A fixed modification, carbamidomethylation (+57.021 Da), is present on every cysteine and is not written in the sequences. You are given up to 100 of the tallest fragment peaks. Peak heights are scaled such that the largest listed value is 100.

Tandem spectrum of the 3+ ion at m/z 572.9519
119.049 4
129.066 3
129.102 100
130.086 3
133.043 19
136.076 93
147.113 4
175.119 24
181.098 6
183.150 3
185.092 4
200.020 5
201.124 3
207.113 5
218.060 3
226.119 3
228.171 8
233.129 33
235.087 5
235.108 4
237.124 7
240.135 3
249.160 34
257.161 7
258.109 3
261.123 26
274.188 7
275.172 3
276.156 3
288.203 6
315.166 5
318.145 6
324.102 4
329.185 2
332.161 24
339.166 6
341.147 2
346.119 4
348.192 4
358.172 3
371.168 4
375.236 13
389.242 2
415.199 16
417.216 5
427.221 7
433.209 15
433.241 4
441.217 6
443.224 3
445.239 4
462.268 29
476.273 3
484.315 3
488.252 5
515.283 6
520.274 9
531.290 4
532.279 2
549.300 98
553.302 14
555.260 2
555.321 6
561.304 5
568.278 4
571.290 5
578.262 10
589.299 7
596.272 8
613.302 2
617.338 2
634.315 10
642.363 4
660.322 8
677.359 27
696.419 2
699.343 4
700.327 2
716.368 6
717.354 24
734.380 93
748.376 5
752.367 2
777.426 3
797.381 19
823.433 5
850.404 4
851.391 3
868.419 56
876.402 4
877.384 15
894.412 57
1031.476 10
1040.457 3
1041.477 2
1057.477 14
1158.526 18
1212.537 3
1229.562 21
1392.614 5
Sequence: VKPYATYCGQSSTVR
Confidence: 0.98
Molecular formula: C74H117N21O24S
Calculated monoisotopic mass: 1715.8301 Da
Error: +2.2 ppm
Matched intensity: 60%
Neutral mass: 1715.834 Da
Order taken from the database: V1-K2
Assigned peaks: 133.043 C(cam) immonium, 136.076 Y immonium, 175.119 y1, 201.124 internal-TV, 207.113 internal-YA-CO, 218.060 internal-CG, 228.171 b2, 233.129 internal-PY-CO, 235.108 internal-YA, 257.161 y2-NH3, 261.123 internal-PY, 274.188 y2, 324.102 internal-YC, 332.161 internal-PYA, 346.119 internal-CGQ, 375.236 y3, 433.209 internal-PYAT, 445.239 y4-NH3, 462.268 y4, 531.290 y5-H2O, 549.300 y5, 596.272 internal-PYATY, 642.363 b6-H2O, 677.359 y6, 716.368 y7-H2O, 717.354 y7-NH3, 734.380 y7, 823.433 b7, 876.402 y8-H2O, 877.384 y8-NH3, 894.412 y8, 1040.457 y9-NH3, 1057.477 y9, 1158.526 y10, 1212.537 y11-NH3, 1229.562 y11, 1392.614 y12
Likely interfering peptide: LYAYNSGTQK, 2+, precursor 572.79. Ions: 147.113 y1, 275.172 y2, 348.192 b3, 433.241 y4, 520.274 y5, 634.315 y6, 797.381 y7, 868.419 y8, 1031.476 y9

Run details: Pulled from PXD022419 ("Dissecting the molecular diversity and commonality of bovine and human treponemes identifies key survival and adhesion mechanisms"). Experimental condition: organism: Treponema phagedenis; material: cell pellet. The digesting enzyme was trypsin. Mass spectrometer: Q Exactive.